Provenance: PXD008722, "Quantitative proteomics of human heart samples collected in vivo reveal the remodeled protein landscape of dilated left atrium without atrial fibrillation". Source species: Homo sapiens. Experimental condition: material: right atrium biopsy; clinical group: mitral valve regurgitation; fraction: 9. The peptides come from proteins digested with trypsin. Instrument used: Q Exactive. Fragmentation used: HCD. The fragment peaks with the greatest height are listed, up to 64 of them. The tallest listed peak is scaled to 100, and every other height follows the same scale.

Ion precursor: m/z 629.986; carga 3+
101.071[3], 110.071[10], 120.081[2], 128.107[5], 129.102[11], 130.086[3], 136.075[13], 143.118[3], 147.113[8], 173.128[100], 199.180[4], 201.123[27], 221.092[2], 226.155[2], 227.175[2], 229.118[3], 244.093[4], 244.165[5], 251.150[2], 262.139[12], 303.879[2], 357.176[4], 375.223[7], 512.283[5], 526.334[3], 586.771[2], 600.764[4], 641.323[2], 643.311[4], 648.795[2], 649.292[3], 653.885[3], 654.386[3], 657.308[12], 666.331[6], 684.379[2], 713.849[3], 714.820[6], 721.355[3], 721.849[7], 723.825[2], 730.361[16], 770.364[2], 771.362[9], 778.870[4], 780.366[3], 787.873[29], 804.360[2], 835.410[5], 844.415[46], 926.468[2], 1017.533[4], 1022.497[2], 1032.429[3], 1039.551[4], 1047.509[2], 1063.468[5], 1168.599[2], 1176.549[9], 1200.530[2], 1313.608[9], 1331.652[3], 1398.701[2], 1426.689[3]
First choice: SIIDQYELREEHLDK
Estimated confidence: very high
Mods: none; Elemental formula: C82H130N22O29; Matched intensity: 73%; Backbone bonds with an ion: 13 of 14; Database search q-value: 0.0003; Source protein: Beta-taxilin (TXLNB, Q8N3L3); Taxon: Homo sapiens; Order taken from the database: S1-I2
Identified fragments: 147.113: y1; 262.139: y2; 375.223: y3; 512.283: y4; 641.323: y5; 770.364: y6; 926.468: y7; 1039.551: y8; 1168.599: y9; 1331.652: y10; 666.331: y10(2+); 730.361: y11(2+); 787.873: y12(2+); 844.415: y13(2+); 201.123: b2; 129.102: y1-H2O; 130.086: y1-NH3; 721.355: y11-H2O(2+); 721.849: y11-NH3(2+); 778.870: y12-H2O(2+); 835.410: y13-H2O(2+); 173.128: a2; 199.180: int. II-CO; 227.175: int. II; 229.118: int. ID; 244.093: int. DQ; 251.150: int. HL; 357.176: int. IDQ; 101.071: imm(Q); 110.071: imm(H); 136.075: imm(Y)